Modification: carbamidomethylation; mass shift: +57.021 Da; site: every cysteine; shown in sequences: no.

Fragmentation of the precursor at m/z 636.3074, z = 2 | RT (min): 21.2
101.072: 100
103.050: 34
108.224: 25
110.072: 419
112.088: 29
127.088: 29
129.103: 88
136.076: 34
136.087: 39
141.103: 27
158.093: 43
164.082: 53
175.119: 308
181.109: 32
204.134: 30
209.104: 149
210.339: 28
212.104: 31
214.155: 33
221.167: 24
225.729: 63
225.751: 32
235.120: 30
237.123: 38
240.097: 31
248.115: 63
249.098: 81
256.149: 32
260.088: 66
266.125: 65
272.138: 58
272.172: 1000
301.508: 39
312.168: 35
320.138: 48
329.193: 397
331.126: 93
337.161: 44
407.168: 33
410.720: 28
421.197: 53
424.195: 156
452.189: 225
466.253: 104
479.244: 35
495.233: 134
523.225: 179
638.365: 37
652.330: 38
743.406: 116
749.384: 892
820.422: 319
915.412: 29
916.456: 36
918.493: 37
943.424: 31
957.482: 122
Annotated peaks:
y1 +R: 175.119
y3 +PG: 329.193
y4 +H: 466.253
y5 +W: 652.330
y6 +P: 749.384
y7 +A: 820.422
y8 +H: 957.482
y8 2+: 479.244
b4: 452.189
b5 +A: 523.225
b8 +PWH: 943.424
y1-NH3: 158.093
y3-NH3: 312.168
a4: 424.195
a5: 495.233
internal-HA-CO: 181.109
internal-HA: 209.104
internal-HP: 235.120
internal-QH: 266.125
internal-QHA: 337.161
internal-PWH: 421.197
immonium Q: 101.072
immonium H: 110.072
immonium R-NH3: 112.088
Suggested sequence: ADQHAPWHPGR
Match confidence: 99%
Modifications: none; Theoretical neutral mass: 1270.5956 Da; Precursor error: +3.7 ppm; Backbone bonds with an ion: 7 of 10; Source protein: Phenylalanine--tRNA ligase beta subunit (pheT, A0ABY6I5A8); Residues: 673-683; Residues the ladder does not order: A1-Q3, P9-G10

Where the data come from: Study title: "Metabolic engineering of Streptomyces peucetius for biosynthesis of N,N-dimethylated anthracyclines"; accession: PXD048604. Sample origin: Streptomyces peucetius subsp. caesius. Proteolysis was carried out with trypsin. Run on Q Exactive HF, fragmented with HCD.